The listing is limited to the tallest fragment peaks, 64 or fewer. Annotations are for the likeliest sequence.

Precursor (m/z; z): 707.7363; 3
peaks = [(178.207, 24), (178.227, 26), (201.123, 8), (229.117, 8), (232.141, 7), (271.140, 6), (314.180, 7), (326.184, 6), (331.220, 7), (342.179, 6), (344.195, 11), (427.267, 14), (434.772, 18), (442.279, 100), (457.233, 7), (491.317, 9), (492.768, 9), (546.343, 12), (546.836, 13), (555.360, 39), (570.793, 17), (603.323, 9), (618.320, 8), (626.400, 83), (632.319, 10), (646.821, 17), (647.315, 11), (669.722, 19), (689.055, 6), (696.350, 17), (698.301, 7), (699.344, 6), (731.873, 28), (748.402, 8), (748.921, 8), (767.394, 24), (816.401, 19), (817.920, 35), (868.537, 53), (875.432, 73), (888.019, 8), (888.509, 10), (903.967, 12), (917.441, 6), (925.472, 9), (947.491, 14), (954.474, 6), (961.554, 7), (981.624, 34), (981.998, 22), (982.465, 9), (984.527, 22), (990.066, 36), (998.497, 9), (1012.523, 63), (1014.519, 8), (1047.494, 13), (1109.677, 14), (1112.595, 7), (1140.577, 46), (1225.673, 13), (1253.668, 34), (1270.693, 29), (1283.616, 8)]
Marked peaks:
* 232.141 = y2
* 427.267 = int. LK(+114.04)A
* 434.772 = y7^2
* 442.279 = y4
* 457.233 = b9^2
* 491.317 = y8^2
* 546.836 = y9-17^2
* 555.360 = y5
* 570.793 = b11^2
* 626.400 = y6
* 632.319 = b6
* 748.402 = b13^2
* 816.401 = b8
* 868.537 = y7
* 888.019 = y15^2
* 961.554 = y16^2
* 981.624 = y8
* 984.527 = a10
* 990.066 = y17^2
* 1012.523 = b10
* 1109.677 = y9
* 1140.577 = b11
* 1225.673 = a12
* 1253.668 = b12
Possible sequences:
1) AAGFERPSPVQLK(+114.04)AIPLGR | 99%
Elemental formula: C95H157N29O26
Monoisotopic mass: 2120.1855 Da
Precursor error: +0.8 ppm
Matched intensity: 55%
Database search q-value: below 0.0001
Species: Homo sapiens
Measured neutral mass: 2120.187 Da
Residues whose order the peaks leave open: E5-R6, P7-S8, P16-L17, G18-R19

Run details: Sample source (organism): Homo sapiens. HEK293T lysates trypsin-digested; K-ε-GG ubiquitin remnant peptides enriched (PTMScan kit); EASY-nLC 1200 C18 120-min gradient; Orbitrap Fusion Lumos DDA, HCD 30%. Conditions of this sample: strain: HEK293T; material: cells; genotype: mysterin RZ finger mutant (H4509A) overexpression; extract: K-ε-GG ubiquitin remnant peptide enrichment. Digested with trypsin. The peptide ions were fragmented by HCD; the mass spectrometer was Orbitrap Fusion Lumos.